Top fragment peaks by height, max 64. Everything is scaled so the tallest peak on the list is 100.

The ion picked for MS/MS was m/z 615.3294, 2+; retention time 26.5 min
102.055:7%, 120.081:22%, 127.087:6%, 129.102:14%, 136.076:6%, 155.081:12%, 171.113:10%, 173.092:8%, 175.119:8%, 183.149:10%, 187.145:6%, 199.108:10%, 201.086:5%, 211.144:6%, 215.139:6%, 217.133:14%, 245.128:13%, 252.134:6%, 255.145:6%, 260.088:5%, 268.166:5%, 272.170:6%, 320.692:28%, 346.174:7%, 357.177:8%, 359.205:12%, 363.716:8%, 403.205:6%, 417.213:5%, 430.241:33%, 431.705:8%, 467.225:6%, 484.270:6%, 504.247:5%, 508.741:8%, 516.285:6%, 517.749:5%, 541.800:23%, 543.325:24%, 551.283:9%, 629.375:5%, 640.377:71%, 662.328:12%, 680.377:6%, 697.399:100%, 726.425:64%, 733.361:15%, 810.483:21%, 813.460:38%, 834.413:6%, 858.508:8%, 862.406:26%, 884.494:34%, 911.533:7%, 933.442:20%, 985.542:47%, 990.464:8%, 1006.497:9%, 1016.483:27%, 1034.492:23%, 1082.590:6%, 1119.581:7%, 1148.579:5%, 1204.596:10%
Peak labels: 120.08 immonium F, 175.12 y1+, 217.13 a2+, 245.13 b2+, 346.17 b3+, 357.18 internal PTAS, 363.72 y6++, 403.21 y3+, 417.21 b4+, 484.27 y9-H2O++, 504.25 b5+, 516.29 y4+, 541.80 y10++, 629.38 y5+, 726.43 y6+, 813.46 y7+, 884.49 y8+, 985.54 y9+, 1082.59 y10+
Rank 1: FPTASPLLNNR (confidence 0.90)
Modifications: none; Formula: C55H88N16O16; Mass error: -9.9 ppm; Matched intensity: 33%; Bonds covered: 9 of 10; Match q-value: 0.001; Protein: Type I restriction enzyme endonuclease subunit (Amuc_1913, B2UNL0); Protein positions: 130-140; Neutral mass: 1228.644 Da; Residues whose order the peaks leave open: none

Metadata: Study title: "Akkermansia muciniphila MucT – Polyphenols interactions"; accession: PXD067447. The biological source of the sample is Akkermansia muciniphila ATCC BAA-835. Conditions of this sample: strain: MucT (ATCC BAA-835); material: cells; medium: basal medium; treatment: vehicle control; time: 21 h. The protein sample was treated with trypsin for digestion. MS2 spectra: HCD, acquired on Orbitrap Exploris 480.